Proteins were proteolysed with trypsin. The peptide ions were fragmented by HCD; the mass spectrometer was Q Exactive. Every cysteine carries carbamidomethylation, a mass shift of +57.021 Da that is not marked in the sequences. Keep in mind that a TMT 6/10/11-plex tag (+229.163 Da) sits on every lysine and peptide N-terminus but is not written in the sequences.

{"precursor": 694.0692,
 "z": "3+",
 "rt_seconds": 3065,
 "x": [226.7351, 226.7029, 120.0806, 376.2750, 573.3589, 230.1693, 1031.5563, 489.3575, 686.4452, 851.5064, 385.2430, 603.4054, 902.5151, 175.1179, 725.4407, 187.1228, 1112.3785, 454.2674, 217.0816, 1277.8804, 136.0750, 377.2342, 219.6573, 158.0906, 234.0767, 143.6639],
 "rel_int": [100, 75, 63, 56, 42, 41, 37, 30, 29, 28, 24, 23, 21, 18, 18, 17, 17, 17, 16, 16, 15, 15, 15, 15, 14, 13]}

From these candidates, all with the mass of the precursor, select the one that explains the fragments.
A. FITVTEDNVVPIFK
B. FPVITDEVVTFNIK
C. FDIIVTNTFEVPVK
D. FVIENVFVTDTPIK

B, which is FPVITDEVVTFNIK. b and y ions that find a matching peak: 2 for A, 9 for B, 2 for C and 3 for D.

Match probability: 99%
Peak labels: [(120.0806, "immonium F"), (217.0816, "int. TD"), (230.1693, "tag ion"), (376.2750, "y1"), (377.2342, "b1"), (489.3575, "y2"), (573.3589, "b3"), (603.4054, "y3"), (686.4452, "b4"), (851.5064, "y5"), (902.5151, "b6"), (1031.5563, "b7")]